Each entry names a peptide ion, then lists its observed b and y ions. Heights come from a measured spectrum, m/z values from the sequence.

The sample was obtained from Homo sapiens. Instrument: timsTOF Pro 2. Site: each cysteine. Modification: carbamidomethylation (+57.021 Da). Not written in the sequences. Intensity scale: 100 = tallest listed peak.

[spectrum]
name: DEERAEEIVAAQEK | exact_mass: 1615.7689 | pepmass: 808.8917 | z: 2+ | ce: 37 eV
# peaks
404.214 (57) y3
475.251 (30) y4
546.288 (95) y5
645.357 (57) y6
859.343 (52) b7
887.483 (23) y8
972.427 (23) b8
1071.495 (100) b9
1213.570 (23) b11

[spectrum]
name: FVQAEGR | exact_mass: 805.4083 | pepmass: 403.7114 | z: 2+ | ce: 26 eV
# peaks
232.140 (18) y2
361.183 (74) y3
432.220 (72) y4
560.279 (100) y5
659.347 (40) y6

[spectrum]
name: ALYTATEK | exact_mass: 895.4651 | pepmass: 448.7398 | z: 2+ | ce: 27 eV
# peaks
276.155 (48) y2
377.203 (36) y3
448.240 (26) y4
449.239 (52) b4
549.288 (67) y5
712.351 (100) y6

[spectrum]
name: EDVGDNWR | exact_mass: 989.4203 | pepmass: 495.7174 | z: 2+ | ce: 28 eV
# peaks
361.198 (67) y2
475.241 (54) y3
590.268 (37) y4
647.290 (100) y5
746.358 (26) y6
861.385 (38) y7

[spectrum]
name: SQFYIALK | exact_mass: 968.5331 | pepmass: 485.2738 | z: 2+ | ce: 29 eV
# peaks
216.098 (71) b2
260.197 (24) y2
331.234 (21) y3
363.166 (51) b3
444.318 (73) y4
526.230 (41) b4
607.381 (100) y5
754.450 (71) y6

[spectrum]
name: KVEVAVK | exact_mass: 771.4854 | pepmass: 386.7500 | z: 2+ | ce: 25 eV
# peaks
228.171 (30) b2
246.181 (35) y2
317.218 (51) y3
357.213 (46) b3
416.287 (69) y4
456.282 (19) b4
527.319 (31) b5
545.329 (100) y5
626.387 (30) b6
644.398 (65) y6

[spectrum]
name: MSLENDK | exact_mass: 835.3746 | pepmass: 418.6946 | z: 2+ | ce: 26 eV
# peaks
262.140 (100) y2
332.164 (6) b3
376.183 (59) y3
461.206 (23) b4
505.225 (84) y4
618.309 (71) y5
705.341 (74) y6

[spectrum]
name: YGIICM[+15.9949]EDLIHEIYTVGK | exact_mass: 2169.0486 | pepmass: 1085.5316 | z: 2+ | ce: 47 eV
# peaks
204.134 (68) y2
303.203 (60) y3
334.176 (14) b3
404.250 (100) y4
447.260 (54) b4
567.314 (35) y5
607.291 (53) b5
680.398 (13) y6
809.440 (58) y7
946.499 (26) y8
998.396 (26) b8

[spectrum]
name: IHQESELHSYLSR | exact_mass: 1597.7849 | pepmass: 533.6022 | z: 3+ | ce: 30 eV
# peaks
251.150 (58) b2
262.151 (42) y2
375.235 (44) y3
379.209 (82) b3
381.698 (100) y6^2
438.240 (51) y7^2
487.738 (50) b8^2
508.251 (42) b4
538.298 (91) y4
546.278 (68) y9^2
595.283 (54) b5
610.799 (60) y10^2
625.330 (95) y5
674.828 (56) y11^2
724.326 (51) b6
743.358 (56) y12^2
762.389 (53) y6
837.410 (29) b7
875.473 (35) y7
1004.516 (42) y8
1091.548 (11) y9

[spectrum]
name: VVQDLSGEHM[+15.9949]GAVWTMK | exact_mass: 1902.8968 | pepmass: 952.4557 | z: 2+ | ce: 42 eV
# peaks
379.201 (21) y3
442.230 (100) b4
555.314 (64) b5
565.280 (23) y4
664.349 (47) y5
792.407 (98) y7
1262.566 (23) y11
1339.631 (83) b13